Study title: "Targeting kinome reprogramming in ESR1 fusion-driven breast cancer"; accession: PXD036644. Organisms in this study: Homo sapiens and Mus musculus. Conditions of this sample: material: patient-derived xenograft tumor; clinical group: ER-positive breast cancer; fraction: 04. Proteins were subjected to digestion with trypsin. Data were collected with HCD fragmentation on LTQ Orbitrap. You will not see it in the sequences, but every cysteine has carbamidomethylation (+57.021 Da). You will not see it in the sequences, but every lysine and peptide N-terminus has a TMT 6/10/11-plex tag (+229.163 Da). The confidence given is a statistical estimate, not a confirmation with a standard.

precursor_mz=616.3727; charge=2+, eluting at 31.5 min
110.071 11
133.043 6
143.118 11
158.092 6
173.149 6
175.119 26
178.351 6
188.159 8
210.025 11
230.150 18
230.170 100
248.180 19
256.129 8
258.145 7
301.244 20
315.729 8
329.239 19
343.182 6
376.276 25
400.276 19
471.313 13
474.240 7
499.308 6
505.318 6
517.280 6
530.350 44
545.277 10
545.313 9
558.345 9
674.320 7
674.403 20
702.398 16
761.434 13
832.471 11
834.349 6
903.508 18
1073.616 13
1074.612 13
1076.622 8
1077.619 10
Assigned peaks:
230.170 whole tag
301.244 a1
329.239 b1
376.276 y1
400.276 b2
471.313 b3
530.350 y3
558.345 b4
674.403 y5
702.398 b6
761.434 y6
832.471 y7
903.508 y8
Top candidate: VAASGSPGK
Reliability: very strong
Other possibilities: none
Molecular formula: C48[13C]8H96N12[15N]2O16 | Matched intensity: 56% | Bonds covered: 6 of 8 | From protein: Zinc finger CCCH-type antiviral protein 1 (Zc3hav1, Q3UPF5) | Measured neutral mass: 1230.731 Da | Order not shown by the fragments: G5-S6, P7-G8